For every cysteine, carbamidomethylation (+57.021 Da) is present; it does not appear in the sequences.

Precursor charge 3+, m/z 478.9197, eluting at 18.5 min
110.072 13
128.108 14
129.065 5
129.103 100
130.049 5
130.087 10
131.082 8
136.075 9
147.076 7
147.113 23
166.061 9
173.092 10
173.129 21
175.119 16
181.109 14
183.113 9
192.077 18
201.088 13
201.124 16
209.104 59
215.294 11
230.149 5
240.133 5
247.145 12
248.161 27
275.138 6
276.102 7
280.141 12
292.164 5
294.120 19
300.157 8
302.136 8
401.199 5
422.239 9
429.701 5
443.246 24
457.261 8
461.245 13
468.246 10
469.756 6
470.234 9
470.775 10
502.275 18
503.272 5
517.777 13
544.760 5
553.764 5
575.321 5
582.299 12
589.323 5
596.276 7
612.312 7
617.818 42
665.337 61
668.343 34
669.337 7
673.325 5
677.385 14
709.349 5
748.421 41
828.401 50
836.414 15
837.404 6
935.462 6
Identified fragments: 110.072 [H immonium] | 129.103 [y1-H2O+] | 130.087 [y1-NH3+] | 147.113 [y1+] | 173.129 [a2+] | 183.113 [b2-H2O+] | 201.124 [b2+] | 300.157 [internal AEV] | 302.136 [internal TAE] | 401.199 [b4+] | 468.246 [y8++] | 517.777 [y9++] | 582.299 [y10++] | 617.818 [y11++] | 668.343 [y12++] | 836.414 [y7+]
Peptide call: VTAEVVSHGRHDK (confidence 99%)
Chemical formula: C60H99N21O20 | Share of listed intensity explained: 35% | Measured neutral mass: 1433.737 Da | Residues whose order the peaks leave open: S7-D12

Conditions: The proteins were cleaved with trypsin. Spectra were recorded on Q Exactive HF-X using HCD fragmentation.